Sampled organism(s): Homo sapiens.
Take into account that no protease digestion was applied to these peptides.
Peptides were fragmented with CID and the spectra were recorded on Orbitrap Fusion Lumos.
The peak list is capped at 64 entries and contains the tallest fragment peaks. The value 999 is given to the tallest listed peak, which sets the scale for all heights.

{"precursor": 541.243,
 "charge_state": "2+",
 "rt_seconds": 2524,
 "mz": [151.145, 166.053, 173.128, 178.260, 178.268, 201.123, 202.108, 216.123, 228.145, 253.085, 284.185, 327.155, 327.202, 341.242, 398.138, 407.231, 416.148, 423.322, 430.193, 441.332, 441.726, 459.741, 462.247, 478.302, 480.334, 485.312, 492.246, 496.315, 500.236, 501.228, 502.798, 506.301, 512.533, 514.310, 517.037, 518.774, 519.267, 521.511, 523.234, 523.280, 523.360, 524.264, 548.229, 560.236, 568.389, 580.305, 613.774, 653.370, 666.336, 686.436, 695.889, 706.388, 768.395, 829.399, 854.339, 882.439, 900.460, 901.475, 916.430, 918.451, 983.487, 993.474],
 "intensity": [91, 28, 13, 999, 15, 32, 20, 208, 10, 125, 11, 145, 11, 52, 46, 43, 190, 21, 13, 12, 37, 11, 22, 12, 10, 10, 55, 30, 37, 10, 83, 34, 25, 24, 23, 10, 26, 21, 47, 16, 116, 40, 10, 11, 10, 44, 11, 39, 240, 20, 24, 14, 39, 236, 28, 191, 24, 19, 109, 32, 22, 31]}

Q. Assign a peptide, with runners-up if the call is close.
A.
* ARFSGFYSM[+15.9949] | 99%

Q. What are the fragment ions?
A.
* 166.053 = y1+
* 253.085 = y2+
* 416.148 = y3+
* 854.339 = y7+
* 228.145 = b2+
* 462.247 = b4+
* 519.267 = b5+
* 666.336 = b6+
* 829.399 = b7+
* 916.430 = b8+
* 398.138 = y3-H2O+